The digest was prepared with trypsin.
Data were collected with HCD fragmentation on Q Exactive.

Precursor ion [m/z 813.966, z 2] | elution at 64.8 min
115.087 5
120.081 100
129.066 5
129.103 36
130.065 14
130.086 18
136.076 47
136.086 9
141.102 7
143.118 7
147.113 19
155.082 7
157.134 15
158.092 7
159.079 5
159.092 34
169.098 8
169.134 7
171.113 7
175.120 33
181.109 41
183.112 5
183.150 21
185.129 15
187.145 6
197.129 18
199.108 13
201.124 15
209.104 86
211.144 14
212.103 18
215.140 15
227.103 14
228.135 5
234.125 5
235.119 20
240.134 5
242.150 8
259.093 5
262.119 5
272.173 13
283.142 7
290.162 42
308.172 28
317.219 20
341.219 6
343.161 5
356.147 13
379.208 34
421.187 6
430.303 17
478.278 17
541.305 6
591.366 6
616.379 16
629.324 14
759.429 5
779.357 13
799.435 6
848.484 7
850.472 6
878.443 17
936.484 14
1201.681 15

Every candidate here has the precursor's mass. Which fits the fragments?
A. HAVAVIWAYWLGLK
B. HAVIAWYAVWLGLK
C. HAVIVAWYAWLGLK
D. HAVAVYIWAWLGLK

The peptide is HAVAVIWAYWLGLK (A).

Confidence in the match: firm, 99%
Assigned peaks:
  129.103 y1-H2O
  130.086 y1-NH3
  136.076 imm(Y)
  143.118 int(AV-CO)
  147.113 y1
  159.092 imm(W)
  171.113 int(AV)
  181.109 a2
  209.104 b2
  242.150 int(AVA)
  290.162 b3-H2O
  308.172 b3
  317.219 y3
  341.219 int(AVAV)
  379.208 b4
  421.187 int(WAY)
  430.303 y4
  478.278 b5
  591.366 b6
  616.379 y5
  759.429 b7-H2O
  848.484 b8